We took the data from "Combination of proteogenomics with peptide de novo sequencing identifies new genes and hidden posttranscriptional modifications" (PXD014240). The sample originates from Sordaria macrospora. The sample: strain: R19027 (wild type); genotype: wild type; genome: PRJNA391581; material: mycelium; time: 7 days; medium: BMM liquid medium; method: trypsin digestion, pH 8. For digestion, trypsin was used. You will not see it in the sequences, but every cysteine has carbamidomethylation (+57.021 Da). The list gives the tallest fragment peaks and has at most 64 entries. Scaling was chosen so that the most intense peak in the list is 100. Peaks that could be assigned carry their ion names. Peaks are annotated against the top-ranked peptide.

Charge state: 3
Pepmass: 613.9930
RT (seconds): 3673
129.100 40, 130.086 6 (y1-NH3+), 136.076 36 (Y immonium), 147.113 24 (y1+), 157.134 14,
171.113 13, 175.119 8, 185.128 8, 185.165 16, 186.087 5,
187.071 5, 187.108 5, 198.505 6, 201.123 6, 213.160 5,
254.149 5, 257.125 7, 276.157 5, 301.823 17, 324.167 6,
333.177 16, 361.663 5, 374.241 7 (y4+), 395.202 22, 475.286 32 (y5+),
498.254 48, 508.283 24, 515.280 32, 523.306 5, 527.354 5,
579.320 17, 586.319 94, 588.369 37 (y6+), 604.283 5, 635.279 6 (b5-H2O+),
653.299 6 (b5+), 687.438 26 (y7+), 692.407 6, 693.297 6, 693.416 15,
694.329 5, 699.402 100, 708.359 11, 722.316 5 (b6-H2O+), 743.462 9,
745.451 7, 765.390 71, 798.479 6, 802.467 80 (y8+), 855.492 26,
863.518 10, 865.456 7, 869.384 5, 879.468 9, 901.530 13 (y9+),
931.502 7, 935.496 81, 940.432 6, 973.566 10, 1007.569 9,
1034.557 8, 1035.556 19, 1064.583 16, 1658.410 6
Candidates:
1) YLM[Oxidation]QTSQAVDVITGGIK, 0.90
PTMs: oxidation on M3
Elemental formula: C80H134N20O27S
Calculated monoisotopic mass: 1838.9448 Da
Precursor error: +6.7 ppm
Intensity explained: 24%
Backbone bonds with an ion: 8 of 16
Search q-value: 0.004
Order not shown by the fragments: Y1-T5, S6-A8, G14-I16